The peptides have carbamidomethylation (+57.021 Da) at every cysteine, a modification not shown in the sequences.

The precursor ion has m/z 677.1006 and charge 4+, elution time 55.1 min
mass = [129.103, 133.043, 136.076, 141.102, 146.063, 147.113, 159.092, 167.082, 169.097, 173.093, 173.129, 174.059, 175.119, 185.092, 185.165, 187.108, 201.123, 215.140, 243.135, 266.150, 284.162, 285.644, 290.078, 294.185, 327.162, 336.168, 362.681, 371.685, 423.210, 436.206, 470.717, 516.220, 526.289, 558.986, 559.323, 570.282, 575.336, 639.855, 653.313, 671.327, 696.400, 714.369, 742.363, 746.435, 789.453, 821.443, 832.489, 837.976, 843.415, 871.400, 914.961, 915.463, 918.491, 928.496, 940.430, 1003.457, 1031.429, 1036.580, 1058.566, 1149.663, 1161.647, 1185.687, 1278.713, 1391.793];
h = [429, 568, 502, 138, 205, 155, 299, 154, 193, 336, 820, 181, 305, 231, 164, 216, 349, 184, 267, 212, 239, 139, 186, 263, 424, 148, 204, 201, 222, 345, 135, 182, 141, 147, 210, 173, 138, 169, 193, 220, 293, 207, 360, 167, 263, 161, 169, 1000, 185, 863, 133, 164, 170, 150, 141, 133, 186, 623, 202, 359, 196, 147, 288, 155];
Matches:
#1 RHEFTAECPSVLELGFETVRSLK, probability 99%
Elemental formula: C119H189N33O37S; Intensity explained: 76%; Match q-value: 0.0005; Protein: Beta-crystallin A4 (CRYBA4, P53673); Location: 26-48; Precursor neutral mass: 2704.373 Da; Residues the ladder does not order: R1-E3, S10-V11, G15-F16, E17-L22
Peak labels:
ion	m/z
y1-H2O	129.103
immonium C(cam)	133.043
y1	147.113
internal-PS-H2O	167.082
internal-SV-H2O	169.097
internal-TA	173.093
internal-TV-CO	173.129
internal-PS	185.092
internal-SV	187.108
internal-TV	201.123
internal-LE-CO	215.140
internal-LE	243.135
internal-PSV-H2O	266.150
internal-PSV	284.162
b4^2	285.644
internal-EC	290.078
b5-H2O^2	327.162
b5^2	336.168
b6-H2O^2	362.681
b6^2	371.685
b3	423.210
b7^2	436.206
b8^2	516.220
internal-PSVLE	526.289
y15^3	558.986
y15^3 13C	559.323
b4	570.282
y10^2	575.336
y11^2	639.855
b5-H2O	653.313
b5	671.327
y12^2	696.400
a6	714.369
b6	742.363
y14^2	789.453
y7	832.489
y15^2	837.976
a7	843.415
b7	871.400
b8	1031.429
y9	1036.580
y10	1149.663
y11	1278.713
y12	1391.793

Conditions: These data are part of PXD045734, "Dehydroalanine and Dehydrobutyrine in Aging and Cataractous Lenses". Organism of origin: Homo sapiens. Sample details: material: lens fiber cells; extract: urea-insoluble fraction; lens region: outer nucleus. Proteolytic enzyme: trypsin. Instrument: Q Exactive (fragmentation by HCD).